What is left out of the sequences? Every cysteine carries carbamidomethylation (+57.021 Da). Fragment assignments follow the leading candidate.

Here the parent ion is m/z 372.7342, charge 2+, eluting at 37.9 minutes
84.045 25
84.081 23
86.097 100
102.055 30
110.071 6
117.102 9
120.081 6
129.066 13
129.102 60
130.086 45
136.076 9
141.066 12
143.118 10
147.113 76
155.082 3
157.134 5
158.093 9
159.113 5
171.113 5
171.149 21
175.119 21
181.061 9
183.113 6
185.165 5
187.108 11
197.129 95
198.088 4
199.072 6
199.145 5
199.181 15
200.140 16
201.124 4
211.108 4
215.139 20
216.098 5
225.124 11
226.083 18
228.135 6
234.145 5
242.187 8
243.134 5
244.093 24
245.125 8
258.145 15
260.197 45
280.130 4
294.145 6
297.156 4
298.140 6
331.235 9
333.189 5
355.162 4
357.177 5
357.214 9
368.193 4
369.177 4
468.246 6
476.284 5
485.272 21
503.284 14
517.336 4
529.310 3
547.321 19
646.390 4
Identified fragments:
m/z 147.11: y1 +K
m/z 260.20: y2 +L
m/z 331.24: y3 +A
m/z 517.34: y5 +SV
m/z 228.14: b2 +VQ
m/z 485.27: b5 +SVA
m/z 129.10: y1-H2O
m/z 130.09: y1-NH3
m/z 242.19: y2-H2O
m/z 211.11: b2-NH3
m/z 297.16: b3-H2O
m/z 298.14: b3-NH3
m/z 468.25: b5-NH3
m/z 200.14: a2
m/z 258.15: internal SVA
m/z 84.05: imm Q-NH3
m/z 84.08: imm K-NH3
m/z 86.10: imm L/I
Likeliest peptide: VQSVALK
How sure: likely, 75%
Lower-ranked matches: QVSVALK (long shot, 20%)
Precursor neutral mass: 743.454 Da

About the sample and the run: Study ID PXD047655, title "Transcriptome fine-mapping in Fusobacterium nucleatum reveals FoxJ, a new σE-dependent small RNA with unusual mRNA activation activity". This sample is of Fusobacterium nucleatum subsp. nucleatum ATCC 23726 origin. The peptides result from digestion with trypsin. Spectra were recorded on Orbitrap Fusion using HCD fragmentation.